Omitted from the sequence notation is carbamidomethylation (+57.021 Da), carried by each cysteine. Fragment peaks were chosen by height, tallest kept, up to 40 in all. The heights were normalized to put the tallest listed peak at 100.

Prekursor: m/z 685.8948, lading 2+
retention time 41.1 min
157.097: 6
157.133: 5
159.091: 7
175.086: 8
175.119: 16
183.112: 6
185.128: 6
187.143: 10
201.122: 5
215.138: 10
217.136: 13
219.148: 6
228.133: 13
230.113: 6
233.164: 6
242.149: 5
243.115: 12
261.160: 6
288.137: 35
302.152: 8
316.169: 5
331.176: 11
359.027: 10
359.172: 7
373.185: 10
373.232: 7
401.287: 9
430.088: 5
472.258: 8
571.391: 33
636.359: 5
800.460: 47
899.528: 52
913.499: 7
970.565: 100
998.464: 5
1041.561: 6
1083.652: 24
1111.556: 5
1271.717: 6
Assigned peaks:
b2 157.097
IA-CO internal 157.133
y1 175.119
IA internal 185.128
b3 288.137
GMI internal 302.152
MIA internal 316.169
y3 401.287
b5 472.258
y5 571.391
y12++ 636.359
y7 800.460
y8 899.528
y9 970.565
y10 1083.652
y12 1271.717
Possible identities:
1) VGMIAVNDGILLR (99%)
Elemental formula: C60H107N17O17S | Precursor mass error: -0.1 ppm | Matched intensity: 66% | Bond coverage: 9 of 12 | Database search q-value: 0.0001 | Observed mass: 1369.775 Da

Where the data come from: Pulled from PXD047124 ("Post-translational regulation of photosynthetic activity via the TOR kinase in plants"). Source species: Nicotiana benthamiana. Agroinfiltrated leaves; biotin-labelled proteins enriched on streptavidin beads, or GFP-fusions immunoprecipitated with anti-GFP nanobody beads; on-bead or S-trap trypsin digestion; C18 nanoLC, Q Exactive Plus positive mode, top-10 DDA. Sample details: material: leaf; treatment: biotin labelling; time: 2 h; extract: streptavidin enrichment of biotinylated proteins. The protein sample was treated with trypsin for digestion. Fragmentation method: HCD.